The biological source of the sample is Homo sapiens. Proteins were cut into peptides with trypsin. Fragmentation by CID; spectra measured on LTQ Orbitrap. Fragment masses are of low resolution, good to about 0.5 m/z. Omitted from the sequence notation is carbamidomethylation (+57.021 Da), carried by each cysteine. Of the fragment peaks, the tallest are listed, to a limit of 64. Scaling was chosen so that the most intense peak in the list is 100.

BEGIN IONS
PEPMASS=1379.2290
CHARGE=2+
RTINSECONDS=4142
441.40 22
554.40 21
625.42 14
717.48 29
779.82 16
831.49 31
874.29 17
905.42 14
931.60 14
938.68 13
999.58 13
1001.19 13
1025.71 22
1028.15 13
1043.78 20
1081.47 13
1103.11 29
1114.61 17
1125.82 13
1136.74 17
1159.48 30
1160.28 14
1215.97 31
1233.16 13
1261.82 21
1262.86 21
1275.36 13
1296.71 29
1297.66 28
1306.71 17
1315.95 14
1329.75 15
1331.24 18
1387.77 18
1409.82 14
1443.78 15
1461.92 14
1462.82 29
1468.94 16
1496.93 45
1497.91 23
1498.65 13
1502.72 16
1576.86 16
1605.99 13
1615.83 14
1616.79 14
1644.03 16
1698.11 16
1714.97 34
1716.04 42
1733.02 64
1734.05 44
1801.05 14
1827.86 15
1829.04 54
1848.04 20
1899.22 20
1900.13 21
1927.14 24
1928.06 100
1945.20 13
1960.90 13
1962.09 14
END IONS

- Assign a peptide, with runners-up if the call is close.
  IVDLVKELDRDTVFALVNYIFFK 99%

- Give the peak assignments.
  {"1733.02": "y14", "1496.93": "b13", "1734.05": "y14 13C", "1714.97": "b15", "1215.97": "y20^2", "831.49": "y6", "1159.48": "y19^2 or b20^2", "717.48": "y5", "1296.71": "b11", "1297.66": "b11 13C", "1927.14": "b17", "1497.91": "b13 13C", "1025.71": "b9", "441.40": "b4 or y3", "554.40": "y4", "1261.82": "y10", "1848.04": "y15", "1043.78": "y8", "1899.22": "a17", "1114.61": "y9", "1468.94": "a13", "1644.03": "b14", "1576.86": "y13", "1461.92": "y12"}

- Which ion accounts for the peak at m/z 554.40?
  At m/z 554.40: y4, corresponding to the last 4 residues (IFFK), charge 1+.

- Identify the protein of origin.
  Alpha-1-antitrypsin (SERPINA1, P01009), residues 193 to 215.

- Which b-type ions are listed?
  b9, b11, b13, b14, b15 and b17.

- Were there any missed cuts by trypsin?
  Yes, 2: after K6 and R10.